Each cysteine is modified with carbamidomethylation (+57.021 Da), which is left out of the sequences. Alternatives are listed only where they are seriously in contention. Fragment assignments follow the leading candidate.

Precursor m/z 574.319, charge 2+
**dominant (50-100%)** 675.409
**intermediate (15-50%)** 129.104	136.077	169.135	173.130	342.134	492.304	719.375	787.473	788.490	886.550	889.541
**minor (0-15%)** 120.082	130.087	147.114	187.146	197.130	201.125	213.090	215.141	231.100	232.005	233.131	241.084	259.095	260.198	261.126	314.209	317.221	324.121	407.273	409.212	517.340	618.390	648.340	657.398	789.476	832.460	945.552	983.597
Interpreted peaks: y1 = 147.114, y2 = 260.198, y3 = 317.221, y5 = 517.340, y6 = 618.390, y7 = 675.409, y8 = 788.490, y9 = 889.541, b2 = 259.095, y1-H2O = 129.104, y1-NH3 = 130.087, y7-H2O = 657.398, b2-H2O = 241.084, b3-H2O = 342.134, a2 = 231.100, int SL-CO = 173.130, int TL-CO = 187.146, int TL-H2O = 197.130, int SL = 201.125, int TL = 215.141
Peptide: EETLGTSLGLK 99%
Modified residues: none; Elemental formula: C49H86N12O19; Backbone bonds with an ion: 8 of 10; Protein match: Torsin-1A-interacting protein 1 (TOR1AIP1, Q5JTV8); Position in protein: 516-526; Observed mass: 1146.623 Da; Order not fixed by the main ion series: S7-L8

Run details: Species sampled: Homo sapiens. Precursors were fragmented using HCD.